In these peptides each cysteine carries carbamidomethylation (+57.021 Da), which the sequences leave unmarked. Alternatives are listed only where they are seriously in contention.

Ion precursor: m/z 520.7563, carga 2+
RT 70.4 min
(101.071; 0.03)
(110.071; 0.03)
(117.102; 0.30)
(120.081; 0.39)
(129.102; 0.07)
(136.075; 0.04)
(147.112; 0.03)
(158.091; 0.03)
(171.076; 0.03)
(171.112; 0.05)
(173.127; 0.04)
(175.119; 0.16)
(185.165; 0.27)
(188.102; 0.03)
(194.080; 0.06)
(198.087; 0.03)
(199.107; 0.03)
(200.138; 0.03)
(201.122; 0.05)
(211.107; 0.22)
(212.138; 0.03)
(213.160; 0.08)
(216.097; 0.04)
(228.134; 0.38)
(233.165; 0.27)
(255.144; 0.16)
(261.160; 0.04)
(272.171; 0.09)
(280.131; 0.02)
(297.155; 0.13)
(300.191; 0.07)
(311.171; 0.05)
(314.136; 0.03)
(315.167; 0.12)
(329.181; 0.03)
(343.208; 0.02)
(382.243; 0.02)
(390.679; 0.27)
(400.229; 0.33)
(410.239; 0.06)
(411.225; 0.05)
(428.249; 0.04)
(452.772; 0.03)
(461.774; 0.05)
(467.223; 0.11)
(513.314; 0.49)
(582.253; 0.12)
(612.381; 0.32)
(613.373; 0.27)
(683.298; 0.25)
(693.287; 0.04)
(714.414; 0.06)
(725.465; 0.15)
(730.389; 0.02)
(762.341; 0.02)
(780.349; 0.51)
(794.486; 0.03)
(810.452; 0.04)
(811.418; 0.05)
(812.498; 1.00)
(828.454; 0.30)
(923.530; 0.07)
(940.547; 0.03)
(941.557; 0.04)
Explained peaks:
y1	175.119
y3	467.223
y4	582.253
y5	683.298
y6	780.349
y6^2+	390.679
b2	261.160
y1-NH3	158.091
y6-H2O	762.341
a2	233.165
int PTD	314.136
imm. F	120.081
imm. Y	136.075
Interpretation: FLPTDYER
Chance of being right: 99%
Chemical formula: C48H69N11O15
Calculated mass: 1039.4975 Da
Precursor mass error: +0.6 ppm
Bond coverage: 5 of 7
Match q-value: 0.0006
Precursor neutral mass: 1039.498 Da
Likely also present: VQSLVLGAPR/2 at m/z 520.32, with b2 228.134, y2 272.171, b3 315.167, y3 343.208, y4 400.229, b4 428.249, y5 513.314, y6 612.381, y7 725.465, y8 812.498

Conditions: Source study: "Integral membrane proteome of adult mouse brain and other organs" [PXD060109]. This sample is of Mus musculus origin. The sample: genotype: wild type; material: spleen; extract: integral membrane fraction (carbonate-extracted); time: adult. Peptides were generated by digestion with trypsin.